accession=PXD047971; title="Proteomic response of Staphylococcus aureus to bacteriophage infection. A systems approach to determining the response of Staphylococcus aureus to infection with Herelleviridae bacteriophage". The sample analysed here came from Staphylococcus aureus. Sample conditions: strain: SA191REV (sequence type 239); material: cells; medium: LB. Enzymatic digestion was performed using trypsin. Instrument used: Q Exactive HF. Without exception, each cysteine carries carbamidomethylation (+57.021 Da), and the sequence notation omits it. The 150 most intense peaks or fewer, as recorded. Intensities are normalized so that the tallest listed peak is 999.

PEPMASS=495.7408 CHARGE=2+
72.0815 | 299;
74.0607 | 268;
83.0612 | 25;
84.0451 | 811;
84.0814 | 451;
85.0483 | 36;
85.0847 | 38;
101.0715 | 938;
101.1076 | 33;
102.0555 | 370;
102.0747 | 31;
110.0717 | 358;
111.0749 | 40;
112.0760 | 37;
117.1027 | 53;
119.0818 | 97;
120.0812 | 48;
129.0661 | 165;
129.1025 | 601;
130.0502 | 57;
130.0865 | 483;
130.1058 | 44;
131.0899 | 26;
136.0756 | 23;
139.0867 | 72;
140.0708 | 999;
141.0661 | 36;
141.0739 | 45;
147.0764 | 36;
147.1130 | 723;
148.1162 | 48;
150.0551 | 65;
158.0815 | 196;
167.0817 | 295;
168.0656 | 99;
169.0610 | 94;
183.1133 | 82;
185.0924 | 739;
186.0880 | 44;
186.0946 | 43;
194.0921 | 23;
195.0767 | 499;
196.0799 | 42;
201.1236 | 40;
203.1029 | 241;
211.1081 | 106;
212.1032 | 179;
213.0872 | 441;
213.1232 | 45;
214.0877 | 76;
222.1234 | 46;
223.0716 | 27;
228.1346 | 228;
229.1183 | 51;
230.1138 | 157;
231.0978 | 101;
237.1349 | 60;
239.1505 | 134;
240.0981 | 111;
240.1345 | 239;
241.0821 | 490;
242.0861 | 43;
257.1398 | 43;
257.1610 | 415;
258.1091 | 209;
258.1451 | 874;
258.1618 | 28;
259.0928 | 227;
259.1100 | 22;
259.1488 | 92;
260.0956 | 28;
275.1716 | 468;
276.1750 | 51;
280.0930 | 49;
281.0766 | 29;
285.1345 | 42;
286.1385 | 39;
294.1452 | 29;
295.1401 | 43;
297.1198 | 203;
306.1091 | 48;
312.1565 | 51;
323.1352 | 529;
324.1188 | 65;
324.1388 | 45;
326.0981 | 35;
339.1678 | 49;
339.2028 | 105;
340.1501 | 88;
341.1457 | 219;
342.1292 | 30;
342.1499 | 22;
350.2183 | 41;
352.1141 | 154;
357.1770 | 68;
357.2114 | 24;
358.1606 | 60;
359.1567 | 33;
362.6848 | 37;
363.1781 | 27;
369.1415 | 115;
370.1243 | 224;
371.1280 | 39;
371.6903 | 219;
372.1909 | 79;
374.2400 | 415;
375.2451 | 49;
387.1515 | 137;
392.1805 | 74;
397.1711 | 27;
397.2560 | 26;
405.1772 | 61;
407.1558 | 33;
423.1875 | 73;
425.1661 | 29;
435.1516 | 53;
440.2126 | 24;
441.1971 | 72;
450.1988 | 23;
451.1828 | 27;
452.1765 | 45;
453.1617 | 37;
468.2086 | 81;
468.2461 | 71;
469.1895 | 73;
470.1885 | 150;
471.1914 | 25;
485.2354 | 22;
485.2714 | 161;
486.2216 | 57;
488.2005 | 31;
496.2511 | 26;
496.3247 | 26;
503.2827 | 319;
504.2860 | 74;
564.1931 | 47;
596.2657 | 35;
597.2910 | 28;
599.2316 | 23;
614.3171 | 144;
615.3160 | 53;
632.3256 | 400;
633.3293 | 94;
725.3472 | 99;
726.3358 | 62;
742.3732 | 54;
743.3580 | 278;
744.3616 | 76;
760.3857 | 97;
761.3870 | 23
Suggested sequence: ETQEEVQK
Reliability: almost certain, 99%
Formula: C40H67N11O18
Precursor error: +0.5 ppm
Intensity explained: 54%
Bond coverage: 6 of 7
Observed mass: 989.467 Da
Order not shown by the fragments: E1-T2
Peak labels: y(1) at 147.1130; y(2) at 275.1716; y(3) at 374.2400; y(4) at 503.2827; y(5) at 632.3256; y(6) at 760.3857; b(2) at 231.0978; b(3) at 359.1567; b(4) at 488.2005; y(1)-18 at 129.1025; y(1)-17 at 130.0865; y(2)-18 at 257.1610; y(2)-17 at 258.1451; y(3)-17 at 357.2114; y(4)-18 at 485.2714; y(5)-18 at 614.3171; y(6)-18 at 742.3732; y(6)-17 at 743.3580; y(6)-18^2+ at 371.6903; b(2)-18 at 213.0872; b(3)-18 at 341.1457; b(3)-17 at 342.1292; b(4)-18 at 470.1885; b(5)-18 at 599.2316; a(1) at 102.0555; a(2) at 203.1029; internal EVQ-18 at 339.1678; internal EEV-18 at 340.1501; internal EVQ at 357.1770; internal EEV at 358.1606; internal QEE-18 at 369.1415; internal QEE at 387.1515; internal QEEV at 486.2216; immonium V at 72.0815; immonium T at 74.0607; immonium E-18 at 84.0451; immonium K-17 at 84.0814; immonium Q at 101.0715; immonium K at 101.1076; immonium E-18 M+1 at 85.0483; immonium K-17 M+1 at 85.0847; immonium Q M+1 at 102.0747; y(1)-18 M+1 at 130.1058; y(1)-17 M+1 at 131.0899; y(1) M+1 at 148.1162; y(2)-18 M+1 at 258.1618; y(2) M+1 at 276.1750; b(3)-18 M+1 at 342.1499; y(6)-18^2+ M+1 at 372.1909; y(3) M+1 at 375.2451; b(4)-18 M+1 at 471.1914; y(4) M+1 at 504.2860; y(5)-18 M+1 at 615.3160; y(5) M+1 at 633.3293; y(6)-17 M+1 at 744.3616; y(6) M+1 at 761.3870